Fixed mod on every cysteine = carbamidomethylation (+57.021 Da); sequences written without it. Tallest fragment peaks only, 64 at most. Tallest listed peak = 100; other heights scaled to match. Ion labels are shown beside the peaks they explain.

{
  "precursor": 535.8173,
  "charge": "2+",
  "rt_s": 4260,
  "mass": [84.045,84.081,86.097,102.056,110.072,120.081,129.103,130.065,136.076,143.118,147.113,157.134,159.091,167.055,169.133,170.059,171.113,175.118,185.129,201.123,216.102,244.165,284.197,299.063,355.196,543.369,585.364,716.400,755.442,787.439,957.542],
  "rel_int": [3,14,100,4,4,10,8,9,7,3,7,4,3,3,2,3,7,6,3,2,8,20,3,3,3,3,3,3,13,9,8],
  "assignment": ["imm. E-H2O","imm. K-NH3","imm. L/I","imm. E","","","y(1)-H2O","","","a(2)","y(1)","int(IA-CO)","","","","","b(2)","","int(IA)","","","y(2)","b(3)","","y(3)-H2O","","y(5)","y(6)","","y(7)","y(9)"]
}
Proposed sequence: IGIAMVLEPK
Confidence: very strong, 99%
Modifications: none; Error: -0.5 ppm; Explained intensity: 73%; Backbone bonds with an ion: 7 of 9; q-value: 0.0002; Measured neutral mass: 1069.620 Da; Residues whose order the peaks leave open: V6-E8

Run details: Sample: Microbacterium sp. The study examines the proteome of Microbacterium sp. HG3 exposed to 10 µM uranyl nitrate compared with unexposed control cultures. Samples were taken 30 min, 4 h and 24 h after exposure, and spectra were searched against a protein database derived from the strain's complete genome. Digestion was done with trypsin. Data were collected on Q Exactive HF.